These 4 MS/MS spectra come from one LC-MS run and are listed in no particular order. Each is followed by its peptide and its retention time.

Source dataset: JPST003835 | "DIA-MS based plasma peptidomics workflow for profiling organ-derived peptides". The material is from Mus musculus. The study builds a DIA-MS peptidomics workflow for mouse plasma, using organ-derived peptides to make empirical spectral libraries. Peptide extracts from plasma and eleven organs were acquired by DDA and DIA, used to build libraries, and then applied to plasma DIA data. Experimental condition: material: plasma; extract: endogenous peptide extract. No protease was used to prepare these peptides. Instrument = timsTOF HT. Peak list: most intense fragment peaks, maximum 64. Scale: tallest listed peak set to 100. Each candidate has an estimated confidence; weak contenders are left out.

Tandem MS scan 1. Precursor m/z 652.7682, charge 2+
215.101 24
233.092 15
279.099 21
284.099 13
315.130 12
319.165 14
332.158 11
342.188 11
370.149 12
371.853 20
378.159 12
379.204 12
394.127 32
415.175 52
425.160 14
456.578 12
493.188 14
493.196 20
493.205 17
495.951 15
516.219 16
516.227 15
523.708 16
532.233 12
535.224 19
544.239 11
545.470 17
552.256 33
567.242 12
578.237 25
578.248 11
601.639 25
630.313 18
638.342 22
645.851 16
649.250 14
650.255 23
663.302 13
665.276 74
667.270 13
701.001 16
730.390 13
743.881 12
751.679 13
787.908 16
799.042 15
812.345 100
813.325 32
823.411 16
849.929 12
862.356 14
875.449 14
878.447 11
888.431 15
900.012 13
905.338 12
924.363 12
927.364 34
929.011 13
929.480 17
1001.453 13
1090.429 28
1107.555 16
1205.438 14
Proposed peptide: VDYDFSYHQM (prob. 99%)
What each peak is:
215.101 24 b2
233.092 15 ?
279.099 21 ?
284.099 13 ?
315.130 12 ?
319.165 14 ?
332.158 11 ?
342.188 11 ?
370.149 12 ?
371.853 20 ?
378.159 12 b3
379.204 12 ?
394.127 32 ?
415.175 52 y3
425.160 14 ?
456.578 12 ?
493.188 14 ?
493.196 20 b4
493.205 17 ?
495.951 15 ?
516.219 16 internal SYHQ
516.227 15 ?
523.708 16 ?
532.233 12 ?
535.224 19 ?
544.239 11 ?
545.470 17 ?
552.256 33 ?
567.242 12 ?
578.237 25 y4
578.248 11 ?
601.639 25 ?
630.313 18 ?
638.342 22 ?
645.851 16 ?
649.250 14 ?
650.255 23 ?
663.302 13 ?
665.276 74 y5
667.270 13 ?
701.001 16 ?
730.390 13 ?
743.881 12 ?
751.679 13 ?
787.908 16 ?
799.042 15 ?
812.345 100 y6
813.325 32 ?
823.411 16 ?
849.929 12 ?
862.356 14 ?
875.449 14 ?
878.447 11 ?
888.431 15 ?
900.012 13 ?
905.338 12 ?
924.363 12 ?
927.364 34 y7
929.011 13 ?
929.480 17 ?
1001.453 13 ?
1090.429 28 y8
1107.555 16 ?
1205.438 14 y9
RT: 24.5 min

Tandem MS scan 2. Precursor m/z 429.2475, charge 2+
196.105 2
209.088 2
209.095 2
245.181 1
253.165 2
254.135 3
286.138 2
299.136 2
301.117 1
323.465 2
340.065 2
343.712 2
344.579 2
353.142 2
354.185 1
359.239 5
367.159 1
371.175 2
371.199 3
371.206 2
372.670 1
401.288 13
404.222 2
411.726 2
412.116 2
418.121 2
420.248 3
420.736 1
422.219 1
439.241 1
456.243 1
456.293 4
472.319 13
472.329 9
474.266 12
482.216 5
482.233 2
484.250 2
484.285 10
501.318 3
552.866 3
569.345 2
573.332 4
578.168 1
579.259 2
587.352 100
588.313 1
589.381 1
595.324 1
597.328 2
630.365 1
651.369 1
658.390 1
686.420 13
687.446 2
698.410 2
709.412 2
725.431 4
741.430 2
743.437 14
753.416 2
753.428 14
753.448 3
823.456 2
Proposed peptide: NGVDALRL (prob. 99%)
What each peak is:
196.105 2 ?
209.088 2 ?
209.095 2 ?
245.181 1 ?
253.165 2 ?
254.135 3 ?
286.138 2 internal VDA
299.136 2 ?
301.117 1 ?
323.465 2 ?
340.065 2 ?
343.712 2 y6 2+
344.579 2 ?
353.142 2 ?
354.185 1 ?
359.239 5 ?
367.159 1 ?
371.175 2 ?
371.199 3 ?
371.206 2 ?
372.670 1 ?
401.288 13 y3
404.222 2 ?
411.726 2 ?
412.116 2 ?
418.121 2 ?
420.248 3 prec-H2O 2+
420.736 1 prec-NH3 2+
422.219 1 ?
439.241 1 ?
456.243 1 ?
456.293 4 ?
472.319 13 ?
472.329 9 y4
474.266 12 ?
482.216 5 ?
482.233 2 ?
484.250 2 ?
484.285 10 ?
501.318 3 ?
552.866 3 ?
569.345 2 y5-H2O
573.332 4 ?
578.168 1 ?
579.259 2 ?
587.352 100 y5
588.313 1 ?
589.381 1 ?
595.324 1 ?
597.328 2 ?
630.365 1 ?
651.369 1 ?
658.390 1 ?
686.420 13 y6
687.446 2 ?
698.410 2 ?
709.412 2 ?
725.431 4 y7-H2O
741.430 2 ?
743.437 14 y7
753.416 2 ?
753.428 14 ?
753.448 3 ?
823.456 2 ?
RT: 25.5 min

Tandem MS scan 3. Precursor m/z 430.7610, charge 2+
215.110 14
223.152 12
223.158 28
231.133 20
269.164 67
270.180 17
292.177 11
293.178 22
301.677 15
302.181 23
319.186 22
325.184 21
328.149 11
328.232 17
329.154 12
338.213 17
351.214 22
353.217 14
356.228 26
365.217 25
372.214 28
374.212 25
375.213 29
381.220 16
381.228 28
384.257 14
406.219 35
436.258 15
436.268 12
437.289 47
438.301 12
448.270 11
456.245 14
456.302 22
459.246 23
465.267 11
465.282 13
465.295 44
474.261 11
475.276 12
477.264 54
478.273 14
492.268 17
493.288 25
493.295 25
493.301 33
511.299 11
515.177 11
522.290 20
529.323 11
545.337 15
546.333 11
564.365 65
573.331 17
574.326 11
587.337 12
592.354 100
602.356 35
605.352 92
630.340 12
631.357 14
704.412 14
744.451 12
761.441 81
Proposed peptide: VGVKAHHL (prob. 99%)
What each peak is:
215.110 14 ?
223.152 12 ?
223.158 28 ?
231.133 20 ?
269.164 67 y2
270.180 17 ?
292.177 11 ?
293.178 22 ?
301.677 15 ?
302.181 23 ?
319.186 22 ?
325.184 21 ?
328.149 11 ?
328.232 17 ?
329.154 12 ?
338.213 17 ?
351.214 22 ?
353.217 14 ?
356.228 26 internal GVKA
365.217 25 b7 2+
372.214 28 ?
374.212 25 ?
375.213 29 ?
381.220 16 ?
381.228 28 y7 2+
384.257 14 b4
406.219 35 y3
436.258 15 ?
436.268 12 internal VKAH
437.289 47 b5-H2O
438.301 12 ?
448.270 11 ?
456.245 14 ?
456.302 22 ?
459.246 23 y4-H2O
465.267 11 ?
465.282 13 ?
465.295 44 ?
474.261 11 ?
475.276 12 ?
477.264 54 y4
478.273 14 ?
492.268 17 ?
493.288 25 ?
493.295 25 ?
493.301 33 ?
511.299 11 ?
515.177 11 ?
522.290 20 ?
529.323 11 ?
545.337 15 ?
546.333 11 ?
564.365 65 a6
573.331 17 ?
574.326 11 ?
587.337 12 ?
592.354 100 b6
602.356 35 ?
605.352 92 y5
630.340 12 ?
631.357 14 ?
704.412 14 y6
744.451 12 ?
761.441 81 y7
RT: 5.9 min

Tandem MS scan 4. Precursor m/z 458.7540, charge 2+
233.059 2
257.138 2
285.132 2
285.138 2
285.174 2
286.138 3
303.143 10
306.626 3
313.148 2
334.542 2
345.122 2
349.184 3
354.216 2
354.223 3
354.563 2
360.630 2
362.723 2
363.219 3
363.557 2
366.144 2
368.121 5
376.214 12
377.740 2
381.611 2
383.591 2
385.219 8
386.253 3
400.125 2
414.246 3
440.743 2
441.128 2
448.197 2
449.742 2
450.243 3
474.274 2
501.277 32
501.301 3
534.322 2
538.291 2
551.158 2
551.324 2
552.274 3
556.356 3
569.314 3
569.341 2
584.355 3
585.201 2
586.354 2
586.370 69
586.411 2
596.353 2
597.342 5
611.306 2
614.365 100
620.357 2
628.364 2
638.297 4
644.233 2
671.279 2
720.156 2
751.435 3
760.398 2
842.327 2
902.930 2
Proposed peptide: RGVTSLHF (prob. 99%)
What each peak is:
233.059 2 ?
257.138 2 ?
285.132 2 y2-H2O
285.138 2 ?
285.174 2 ?
286.138 3 ?
303.143 10 y2
306.626 3 ?
313.148 2 ?
334.542 2 ?
345.122 2 ?
349.184 3 ?
354.216 2 ?
354.223 3 ?
354.563 2 ?
360.630 2 ?
362.723 2 ?
363.219 3 ?
363.557 2 ?
366.144 2 ?
368.121 5 ?
376.214 12 b7 2+
377.740 2 ?
381.611 2 ?
383.591 2 ?
385.219 8 ?
386.253 3 a4
400.125 2 ?
414.246 3 b4
440.743 2 ?
441.128 2 ?
448.197 2 ?
449.742 2 prec-H2O 2+
450.243 3 prec-NH3 2+
474.274 2 ?
501.277 32 b5
501.301 3 ?
534.322 2 ?
538.291 2 ?
551.158 2 ?
551.324 2 ?
552.274 3 ?
556.356 3 ?
569.314 3 ?
569.341 2 ?
584.355 3 ?
585.201 2 ?
586.354 2 ?
586.370 69 a6
586.411 2 ?
596.353 2 b6-H2O
597.342 5 b6-NH3
611.306 2 ?
614.365 100 b6
620.357 2 ?
628.364 2 ?
638.297 4 ?
644.233 2 ?
671.279 2 ?
720.156 2 ?
751.435 3 ?
760.398 2 y7
842.327 2 ?
902.930 2 ?
RT: 18.6 min